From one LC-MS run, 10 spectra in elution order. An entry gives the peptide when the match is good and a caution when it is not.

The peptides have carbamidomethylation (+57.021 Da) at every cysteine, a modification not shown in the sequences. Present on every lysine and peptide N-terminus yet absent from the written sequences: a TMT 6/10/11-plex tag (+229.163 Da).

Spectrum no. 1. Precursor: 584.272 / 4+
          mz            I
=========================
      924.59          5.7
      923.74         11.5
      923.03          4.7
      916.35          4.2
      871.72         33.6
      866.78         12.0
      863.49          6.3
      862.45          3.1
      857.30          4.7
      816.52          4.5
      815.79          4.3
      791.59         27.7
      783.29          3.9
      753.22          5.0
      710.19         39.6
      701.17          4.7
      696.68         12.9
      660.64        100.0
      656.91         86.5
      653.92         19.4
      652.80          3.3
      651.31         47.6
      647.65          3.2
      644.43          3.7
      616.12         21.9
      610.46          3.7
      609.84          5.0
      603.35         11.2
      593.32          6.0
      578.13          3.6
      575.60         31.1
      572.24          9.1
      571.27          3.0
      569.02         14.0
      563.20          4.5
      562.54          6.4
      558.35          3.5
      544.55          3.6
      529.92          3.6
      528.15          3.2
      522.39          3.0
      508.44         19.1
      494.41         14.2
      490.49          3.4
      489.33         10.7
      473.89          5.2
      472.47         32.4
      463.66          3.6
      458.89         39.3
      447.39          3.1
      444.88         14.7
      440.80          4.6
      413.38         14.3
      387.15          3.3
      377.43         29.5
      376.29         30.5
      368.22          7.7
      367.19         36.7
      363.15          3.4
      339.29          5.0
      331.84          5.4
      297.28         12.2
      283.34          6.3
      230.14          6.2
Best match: HPECYVCTDCGTNLK plus a sodium ion in place of a proton (+21.982 Da), site not determined
Est. probability: 90%
Observed mass: 2333.059 Da
Explained peaks:
660.64  y9++
710.19  y10++
458.89  b5++
367.19  b1
871.72  y12++
376.29  y1
791.59  y11++
508.44  b6++
297.28  b3++
866.78  b12++
923.74  b13++
603.35  y3
489.33  y2
368.22  b1 13C
593.32  b3
339.29  a1
753.22  b4
815.79  b11++
916.35  b5
529.92  y7++
490.49  y2 13C

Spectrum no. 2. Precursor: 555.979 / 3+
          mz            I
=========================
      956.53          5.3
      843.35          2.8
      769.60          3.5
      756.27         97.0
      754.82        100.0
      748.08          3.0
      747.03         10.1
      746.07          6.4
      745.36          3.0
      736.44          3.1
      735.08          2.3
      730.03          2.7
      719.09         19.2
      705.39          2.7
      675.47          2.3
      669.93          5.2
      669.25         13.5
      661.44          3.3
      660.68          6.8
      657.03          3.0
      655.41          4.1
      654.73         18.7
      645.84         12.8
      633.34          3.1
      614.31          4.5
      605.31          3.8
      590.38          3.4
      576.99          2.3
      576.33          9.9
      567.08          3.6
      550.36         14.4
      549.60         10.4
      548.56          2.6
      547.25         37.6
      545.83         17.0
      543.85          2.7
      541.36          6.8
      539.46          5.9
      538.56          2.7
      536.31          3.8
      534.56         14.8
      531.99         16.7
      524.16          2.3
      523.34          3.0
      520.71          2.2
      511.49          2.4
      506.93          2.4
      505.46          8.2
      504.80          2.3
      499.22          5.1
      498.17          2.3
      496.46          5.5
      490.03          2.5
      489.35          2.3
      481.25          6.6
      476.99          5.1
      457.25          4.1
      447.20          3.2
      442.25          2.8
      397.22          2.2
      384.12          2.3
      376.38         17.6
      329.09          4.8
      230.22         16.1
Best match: VQLSGPQEAEK + a sodium ion in place of a proton (+21.982 Da) (site open)
Est. probability: 40%
Observed mass: 1664.915 Da
Explained peaks:
376.38  y1
545.83  b8++
550.36  precursor-H2O+++
669.25  y10++
645.84  b10++
576.33  y3
505.46  y2 or y7++
476.99  y6++
457.25  b2

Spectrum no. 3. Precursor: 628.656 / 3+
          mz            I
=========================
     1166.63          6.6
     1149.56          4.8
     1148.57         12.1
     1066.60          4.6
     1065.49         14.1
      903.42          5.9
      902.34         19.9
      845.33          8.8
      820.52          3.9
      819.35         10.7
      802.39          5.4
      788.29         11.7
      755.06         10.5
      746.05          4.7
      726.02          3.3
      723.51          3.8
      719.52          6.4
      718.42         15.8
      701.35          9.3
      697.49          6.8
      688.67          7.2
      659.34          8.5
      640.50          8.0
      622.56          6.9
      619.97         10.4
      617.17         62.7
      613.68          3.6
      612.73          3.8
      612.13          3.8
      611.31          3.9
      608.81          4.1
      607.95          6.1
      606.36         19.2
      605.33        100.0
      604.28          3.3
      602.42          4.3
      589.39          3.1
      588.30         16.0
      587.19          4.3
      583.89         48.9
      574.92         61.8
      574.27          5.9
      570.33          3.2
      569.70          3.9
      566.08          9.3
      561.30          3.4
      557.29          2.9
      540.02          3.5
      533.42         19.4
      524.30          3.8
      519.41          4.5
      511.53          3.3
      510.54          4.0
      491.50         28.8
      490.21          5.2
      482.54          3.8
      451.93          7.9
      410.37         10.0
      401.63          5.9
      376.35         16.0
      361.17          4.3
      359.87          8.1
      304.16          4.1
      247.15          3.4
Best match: DWQEGGYTINDK
Est. probability: 99%
Modified residues: only the fixed ones
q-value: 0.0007
Observed mass: 1882.946 Da
Order not fixed by the main ion series: D1-Q3
Explained peaks:
605.33  y3
574.92  b8-H2O++
583.89  b8++
491.50  y2 or y6++
902.34  b6
533.42  b7++
606.36  y3 13C
376.35  y1
588.30  y3-NH3
718.42  y4
1065.49  b7
1148.57  b8-H2O
788.29  b4
819.35  y5
755.06  b11++
410.37  y5++
701.35  y4-NH3
845.33  b5
659.34  b3
359.87  y4++
640.50  b9++
451.93  b6++
697.49  b10++
1166.63  b8
719.52  y4 13C
903.42  b6 13C
802.39  y5-NH3
1149.56  b8-H2O 13C
1066.60  b7 13C
820.52  y5 13C
589.39  y3-NH3 13C

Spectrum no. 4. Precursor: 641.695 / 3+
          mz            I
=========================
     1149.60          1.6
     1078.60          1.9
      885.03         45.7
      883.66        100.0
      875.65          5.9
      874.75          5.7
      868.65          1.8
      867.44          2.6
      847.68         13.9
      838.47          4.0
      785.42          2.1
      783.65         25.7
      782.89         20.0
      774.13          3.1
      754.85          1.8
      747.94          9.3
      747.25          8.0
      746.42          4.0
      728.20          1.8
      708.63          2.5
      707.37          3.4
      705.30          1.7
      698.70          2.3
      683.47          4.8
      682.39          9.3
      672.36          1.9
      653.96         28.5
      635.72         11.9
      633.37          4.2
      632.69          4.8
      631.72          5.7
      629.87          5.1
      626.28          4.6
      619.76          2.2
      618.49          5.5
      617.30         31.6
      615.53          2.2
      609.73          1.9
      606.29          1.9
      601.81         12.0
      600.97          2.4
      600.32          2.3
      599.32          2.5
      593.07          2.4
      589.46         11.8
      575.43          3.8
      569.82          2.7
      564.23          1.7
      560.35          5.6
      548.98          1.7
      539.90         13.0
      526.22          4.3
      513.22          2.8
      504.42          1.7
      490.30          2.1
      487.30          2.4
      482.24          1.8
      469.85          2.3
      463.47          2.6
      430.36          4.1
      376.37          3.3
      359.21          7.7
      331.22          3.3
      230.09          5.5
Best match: EAGAGGLSIAVEGPSK and a sodium ion in place of a proton (+21.982 Da), position not fixed by the fragments
Est. probability: 90%
Observed mass: 1922.063 Da
Explained peaks:
617.30  y4
653.96  b12++
782.89  y15++
635.72  precursor-H2O+++
682.39  b13++
560.35  y3
618.49  y4 13C
626.28  y10++
526.22  y8++
430.36  b2
376.37  y1
331.22  a1
463.47  y2
867.44  y6
599.32  y4-H2O
487.30  b3
469.85  y7++
785.42  b7
672.36  b6

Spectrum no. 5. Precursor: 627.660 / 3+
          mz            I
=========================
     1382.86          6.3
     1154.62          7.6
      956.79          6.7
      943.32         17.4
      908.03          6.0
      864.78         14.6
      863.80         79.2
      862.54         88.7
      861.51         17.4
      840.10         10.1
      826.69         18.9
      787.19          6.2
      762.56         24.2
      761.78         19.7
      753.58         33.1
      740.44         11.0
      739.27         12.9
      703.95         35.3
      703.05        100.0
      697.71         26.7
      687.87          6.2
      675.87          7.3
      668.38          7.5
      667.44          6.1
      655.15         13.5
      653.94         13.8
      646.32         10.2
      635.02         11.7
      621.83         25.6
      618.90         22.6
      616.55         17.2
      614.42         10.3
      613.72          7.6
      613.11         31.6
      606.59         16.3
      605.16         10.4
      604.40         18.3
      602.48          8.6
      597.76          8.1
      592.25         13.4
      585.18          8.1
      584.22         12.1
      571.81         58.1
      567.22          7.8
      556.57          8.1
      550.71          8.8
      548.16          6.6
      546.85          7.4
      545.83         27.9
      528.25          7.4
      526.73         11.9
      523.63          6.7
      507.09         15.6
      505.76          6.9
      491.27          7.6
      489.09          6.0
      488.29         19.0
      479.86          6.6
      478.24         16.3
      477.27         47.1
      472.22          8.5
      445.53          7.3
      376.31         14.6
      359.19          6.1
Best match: EEIINYEFDTK + a sodium ion in place of a proton (+21.982 Da) (site open)
Est. probability: 90%
Observed mass: 1879.958 Da
Explained peaks:
703.05  b9++
571.81  b7++
477.27  y2
753.58  b10++
697.71  y9++
621.83  precursor-H2O+++
761.78  y10++
488.29  b2
478.24  y2 13C
376.31  y1
592.25  y3
739.27  y4
584.22  y7++

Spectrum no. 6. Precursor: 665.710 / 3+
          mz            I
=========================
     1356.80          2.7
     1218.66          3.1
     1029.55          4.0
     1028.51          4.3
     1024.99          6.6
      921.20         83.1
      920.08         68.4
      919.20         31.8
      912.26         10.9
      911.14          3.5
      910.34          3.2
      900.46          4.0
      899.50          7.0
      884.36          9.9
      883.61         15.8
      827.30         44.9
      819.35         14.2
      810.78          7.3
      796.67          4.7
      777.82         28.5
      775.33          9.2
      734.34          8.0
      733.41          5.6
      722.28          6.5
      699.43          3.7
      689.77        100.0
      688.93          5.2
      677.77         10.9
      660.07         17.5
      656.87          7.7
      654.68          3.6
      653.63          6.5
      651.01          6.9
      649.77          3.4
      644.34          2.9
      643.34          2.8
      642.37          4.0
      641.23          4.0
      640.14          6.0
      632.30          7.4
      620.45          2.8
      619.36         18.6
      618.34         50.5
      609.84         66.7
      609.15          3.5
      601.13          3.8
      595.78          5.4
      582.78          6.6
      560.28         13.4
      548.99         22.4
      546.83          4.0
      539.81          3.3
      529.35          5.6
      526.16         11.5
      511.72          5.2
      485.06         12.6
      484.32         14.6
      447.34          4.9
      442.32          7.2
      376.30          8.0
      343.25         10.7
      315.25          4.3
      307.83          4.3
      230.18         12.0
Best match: none found
Observed mass: 1994.108 Da

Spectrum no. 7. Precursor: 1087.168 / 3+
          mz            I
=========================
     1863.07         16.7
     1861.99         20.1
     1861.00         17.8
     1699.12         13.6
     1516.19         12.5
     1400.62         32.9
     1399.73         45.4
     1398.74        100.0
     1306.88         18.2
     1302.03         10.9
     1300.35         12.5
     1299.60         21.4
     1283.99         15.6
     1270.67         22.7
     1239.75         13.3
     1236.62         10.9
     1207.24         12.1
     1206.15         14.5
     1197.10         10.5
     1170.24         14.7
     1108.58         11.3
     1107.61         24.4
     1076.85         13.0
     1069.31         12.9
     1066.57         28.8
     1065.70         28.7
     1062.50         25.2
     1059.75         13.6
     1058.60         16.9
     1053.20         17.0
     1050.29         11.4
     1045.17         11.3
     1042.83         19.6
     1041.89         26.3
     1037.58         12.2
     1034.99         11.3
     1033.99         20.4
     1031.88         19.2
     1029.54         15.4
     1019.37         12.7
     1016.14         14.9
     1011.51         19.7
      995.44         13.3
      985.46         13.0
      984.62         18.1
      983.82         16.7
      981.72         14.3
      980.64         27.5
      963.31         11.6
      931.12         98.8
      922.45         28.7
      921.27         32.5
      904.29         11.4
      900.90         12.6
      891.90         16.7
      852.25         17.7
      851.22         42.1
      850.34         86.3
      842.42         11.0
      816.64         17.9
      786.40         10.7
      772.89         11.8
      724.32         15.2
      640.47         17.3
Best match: SYEDM[+15.9949]IGEEVPSDQYYWAPLAQHER via the M+1 peak
Est. probability: 85%
Modified residues: oxidation on M5
Observed mass: 3258.482 Da (M+1 peak)
Order not fixed by the main ion series: S1-D4, M5-I6, G7-E8, P11-Y15, W17-A18, P19-L20, A21-R25
Explained peaks:
1398.74  b10
931.12  y15++
850.34  y7
1399.73  b10 13C
851.22  y7 13C
921.27  y8 or y23-H2O+++
980.64  y16++
1107.61  y9
1270.67  y10
1299.60  b9
1861.99  y15 13C
984.62  b6
1861.00  y15
640.47  y5
724.32  b4
1076.85  b16++
985.46  b6 13C
1045.17  y17++
1108.58  y9 13C

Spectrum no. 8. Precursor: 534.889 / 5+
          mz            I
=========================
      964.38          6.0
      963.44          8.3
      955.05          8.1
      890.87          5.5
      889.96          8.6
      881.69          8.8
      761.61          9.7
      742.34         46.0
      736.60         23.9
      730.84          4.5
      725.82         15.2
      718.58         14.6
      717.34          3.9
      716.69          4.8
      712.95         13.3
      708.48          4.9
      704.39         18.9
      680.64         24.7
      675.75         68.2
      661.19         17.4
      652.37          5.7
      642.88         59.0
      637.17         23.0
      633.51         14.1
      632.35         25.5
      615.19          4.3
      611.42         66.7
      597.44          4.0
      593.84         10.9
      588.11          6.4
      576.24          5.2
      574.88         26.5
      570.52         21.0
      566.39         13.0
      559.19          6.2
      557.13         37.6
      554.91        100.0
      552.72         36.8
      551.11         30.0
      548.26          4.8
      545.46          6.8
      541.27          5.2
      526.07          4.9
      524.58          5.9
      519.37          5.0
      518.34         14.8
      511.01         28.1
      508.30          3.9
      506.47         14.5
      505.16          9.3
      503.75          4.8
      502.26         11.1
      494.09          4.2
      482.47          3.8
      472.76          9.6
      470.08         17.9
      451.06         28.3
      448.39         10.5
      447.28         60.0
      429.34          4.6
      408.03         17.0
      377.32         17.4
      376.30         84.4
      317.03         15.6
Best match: LGEHN[+0.9840]IDVLEGNEQFINAAK
Est. probability: 90%
Modified residues: deamidation on N5
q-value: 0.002
Observed mass: 2669.409 Da
Order not fixed by the main ion series: L1-D7
Explained peaks:
554.91  b8++
376.30  y1
675.75  b10++
611.42  b9++
447.28  y2
511.01  y7++
632.35  y4
704.39  b11++
377.32  y1 13C
661.19  y10++
725.82  y11++
518.34  y3
448.39  y2 13C
761.61  b12++
505.16  b7++
889.96  b14++
963.44  b15++
519.37  y3 13C
429.34  y2-H2O

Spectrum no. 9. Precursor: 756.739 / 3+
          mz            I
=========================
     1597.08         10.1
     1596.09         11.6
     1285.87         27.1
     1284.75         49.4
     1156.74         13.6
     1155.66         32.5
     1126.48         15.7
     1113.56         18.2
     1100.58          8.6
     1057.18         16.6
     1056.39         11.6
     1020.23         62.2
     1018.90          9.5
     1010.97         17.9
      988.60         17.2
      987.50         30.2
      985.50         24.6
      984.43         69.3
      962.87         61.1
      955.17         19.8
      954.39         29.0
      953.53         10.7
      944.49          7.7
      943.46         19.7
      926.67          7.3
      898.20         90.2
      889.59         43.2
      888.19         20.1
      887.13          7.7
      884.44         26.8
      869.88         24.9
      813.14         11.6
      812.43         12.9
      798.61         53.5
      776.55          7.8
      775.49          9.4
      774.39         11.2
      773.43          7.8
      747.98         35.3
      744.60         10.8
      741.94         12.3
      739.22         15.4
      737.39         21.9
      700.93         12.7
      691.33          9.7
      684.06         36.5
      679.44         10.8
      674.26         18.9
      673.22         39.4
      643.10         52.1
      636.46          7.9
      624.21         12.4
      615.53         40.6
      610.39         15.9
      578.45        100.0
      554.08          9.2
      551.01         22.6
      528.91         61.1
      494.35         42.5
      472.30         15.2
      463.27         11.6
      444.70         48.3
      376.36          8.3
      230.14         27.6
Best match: LLQETELVEPLTPSGAMPN
Est. probability: 90%
Modified residues: only the fixed ones
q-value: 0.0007
Observed mass: 2267.195 Da
Cleavage: one end was not made by the enzyme
Order not fixed by the main ion series: L1-E6, P13-M17, P18-N19
Explained peaks:
578.45  b8++
984.43  y10
1020.23  b17++
528.91  b7++
798.61  b12++
643.10  b9++
1284.75  b9
673.22  y7
747.98  b11++
1155.66  b8
230.14  y2
1285.87  b9 13C
985.50  y10 13C
943.46  b6
674.26  y7 13C
1113.56  y11
1010.97  b17-H2O++
472.30  b6++ or y5-NH3
1156.74  b8 13C
774.39  y8
691.33  b10++
944.49  b6 13C
926.67  b6-NH3

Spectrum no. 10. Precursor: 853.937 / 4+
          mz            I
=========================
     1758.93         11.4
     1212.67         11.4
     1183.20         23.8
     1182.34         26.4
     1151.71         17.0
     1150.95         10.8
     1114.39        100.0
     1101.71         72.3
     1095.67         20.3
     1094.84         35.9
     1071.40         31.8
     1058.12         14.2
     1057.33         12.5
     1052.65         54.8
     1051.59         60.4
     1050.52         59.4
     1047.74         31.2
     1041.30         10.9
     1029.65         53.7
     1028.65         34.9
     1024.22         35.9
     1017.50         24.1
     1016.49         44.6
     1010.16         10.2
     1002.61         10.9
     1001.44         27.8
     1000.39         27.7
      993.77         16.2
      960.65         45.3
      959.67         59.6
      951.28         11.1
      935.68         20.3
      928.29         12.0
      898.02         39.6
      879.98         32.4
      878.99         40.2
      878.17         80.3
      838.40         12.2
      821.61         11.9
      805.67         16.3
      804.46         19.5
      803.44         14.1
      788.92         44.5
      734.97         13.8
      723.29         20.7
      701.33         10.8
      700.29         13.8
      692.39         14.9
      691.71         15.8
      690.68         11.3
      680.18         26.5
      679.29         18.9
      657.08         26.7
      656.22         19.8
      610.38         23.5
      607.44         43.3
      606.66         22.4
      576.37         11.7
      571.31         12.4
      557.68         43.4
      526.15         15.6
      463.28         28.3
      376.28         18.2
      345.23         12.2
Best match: DPEEQGDIVVALYPYDGIHPDDLSFK and a sodium ion in place of a proton (+21.982 Da), position not fixed by the fragments
Est. probability: 90%
Observed mass: 3411.719 Da
Explained peaks:
878.17  y13++
1051.59  y16++
959.67  y14++
1050.52  y7
1016.49  y15++
1028.65  b16++
1000.39  b7
1182.34  b19++
610.38  y3
723.29  y4
679.29  y10++
376.28  y1
700.29  b4
1057.33  b17++
571.31  b3
838.40  y5
345.23  b1
1212.67  b9
1150.95  y18++

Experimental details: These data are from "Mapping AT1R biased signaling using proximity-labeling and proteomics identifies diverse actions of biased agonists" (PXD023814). Material from Homo sapiens was analysed. The sample: material: cells (streptavidin-enriched proximity-labeled proteins); genotype: doxycycline-inducible AT1R-APEX overexpression; extract: biotin-streptavidin enrichment; method: TMT multiplexed labeling, Orbitrap. The digest was prepared with trypsin. Fragmented by CID. The fragment scans are low resolution (about ±0.5 m/z).